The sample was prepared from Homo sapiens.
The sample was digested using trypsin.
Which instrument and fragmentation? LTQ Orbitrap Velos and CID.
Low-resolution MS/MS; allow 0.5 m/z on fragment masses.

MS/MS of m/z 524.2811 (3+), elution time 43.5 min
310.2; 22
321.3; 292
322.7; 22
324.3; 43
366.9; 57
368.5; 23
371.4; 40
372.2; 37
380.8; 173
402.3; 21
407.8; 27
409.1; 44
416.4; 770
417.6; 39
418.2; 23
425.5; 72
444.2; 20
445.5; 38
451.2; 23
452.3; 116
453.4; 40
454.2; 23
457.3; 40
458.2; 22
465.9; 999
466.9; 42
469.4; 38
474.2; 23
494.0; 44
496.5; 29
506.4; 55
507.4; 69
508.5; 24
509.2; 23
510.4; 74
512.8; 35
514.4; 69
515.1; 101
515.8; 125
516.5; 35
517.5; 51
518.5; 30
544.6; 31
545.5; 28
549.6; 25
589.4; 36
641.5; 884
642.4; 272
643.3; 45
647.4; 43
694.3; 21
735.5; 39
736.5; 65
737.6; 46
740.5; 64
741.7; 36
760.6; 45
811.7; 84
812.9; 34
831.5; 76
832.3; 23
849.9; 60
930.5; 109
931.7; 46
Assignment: HDHQEIAVPVANLK (99%)
Precursor error: -3.1 ppm; Share of listed intensity explained: 64%; Bonds covered: 3 of 13; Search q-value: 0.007; Protein match: Nucleoplasmin-3 (NPM3, O75607); Observed mass: 1569.821 Da; Specificity: one end was not made by the enzyme
Peak labels:
310.2; 22 "n/a"
321.3; 292 "y6 2+"
322.7; 22 "n/a"
324.3; 43 "n/a"
366.9; 57 "n/a"
368.5; 23 "n/a"
371.4; 40 "n/a"
372.2; 37 "n/a"
380.8; 173 "b6 2+"
402.3; 21 "n/a"
407.8; 27 "n/a"
409.1; 44 "n/a"
416.4; 770 "b7 2+"
417.6; 39 "n/a"
418.2; 23 "n/a"
425.5; 72 "n/a"
444.2; 20 "n/a"
445.5; 38 "n/a"
451.2; 23 "n/a"
452.3; 116 "n/a"
453.4; 40 "n/a"
454.2; 23 "n/a"
457.3; 40 "n/a"
458.2; 22 "n/a"
465.9; 999 "b8 2+"
466.9; 42 "n/a"
469.4; 38 "n/a"
474.2; 23 "n/a"
494.0; 44 "n/a"
496.5; 29 "n/a"
506.4; 55 "n/a"
507.4; 69 "n/a"
508.5; 24 "n/a"
509.2; 23 "n/a"
510.4; 74 "n/a"
512.8; 35 "n/a"
514.4; 69 "n/a"
515.1; 101 "n/a"
515.8; 125 "n/a"
516.5; 35 "n/a"
517.5; 51 "n/a"
518.5; 30 "n/a"
544.6; 31 "n/a"
545.5; 28 "n/a"
549.6; 25 "n/a"
589.4; 36 "n/a"
641.5; 884 "y6"
642.4; 272 "y6 isotope"
643.3; 45 "n/a"
647.4; 43 "n/a"
694.3; 21 "n/a"
735.5; 39 "n/a"
736.5; 65 "n/a"
737.6; 46 "n/a"
740.5; 64 "y7"
741.7; 36 "y7 isotope"
760.6; 45 "n/a"
811.7; 84 "y8"
812.9; 34 "y8 isotope"
831.5; 76 "b7"
832.3; 23 "b7 isotope"
849.9; 60 "n/a"
930.5; 109 "b8"
931.7; 46 "n/a"